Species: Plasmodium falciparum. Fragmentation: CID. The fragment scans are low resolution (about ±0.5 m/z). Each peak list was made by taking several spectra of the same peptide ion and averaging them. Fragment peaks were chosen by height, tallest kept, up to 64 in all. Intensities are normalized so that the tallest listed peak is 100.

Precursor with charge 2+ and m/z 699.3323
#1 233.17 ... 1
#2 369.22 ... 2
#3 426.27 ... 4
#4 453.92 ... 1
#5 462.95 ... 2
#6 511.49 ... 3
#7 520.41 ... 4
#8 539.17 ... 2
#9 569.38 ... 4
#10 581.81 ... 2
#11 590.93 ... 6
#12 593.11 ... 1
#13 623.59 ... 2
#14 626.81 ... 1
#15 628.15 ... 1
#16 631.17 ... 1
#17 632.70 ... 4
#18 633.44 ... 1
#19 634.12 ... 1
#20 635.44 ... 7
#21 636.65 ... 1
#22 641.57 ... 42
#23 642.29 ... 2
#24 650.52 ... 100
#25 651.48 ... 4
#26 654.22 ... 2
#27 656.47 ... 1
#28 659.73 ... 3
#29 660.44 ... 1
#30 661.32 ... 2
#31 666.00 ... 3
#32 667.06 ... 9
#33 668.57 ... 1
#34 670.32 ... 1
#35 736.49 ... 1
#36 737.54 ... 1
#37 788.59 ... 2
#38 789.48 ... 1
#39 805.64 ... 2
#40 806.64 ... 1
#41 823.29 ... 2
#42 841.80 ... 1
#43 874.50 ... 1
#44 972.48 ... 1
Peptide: FIDTSS[Phospho]KIGHGR
Posterior probability: 40%
Next best: FIDT[Phospho]SSKIGHGR, 35%; FIDTS[Phospho]SKIGHGR, 25%
Annotation (first sequence): [(426.27, "y4"), (520.41, "y10-H3PO4++"), (569.38, "y10++"), (650.52, "precursor-H3PO4++"), (667.06, "y6"), (874.50, "b8-H3PO4")]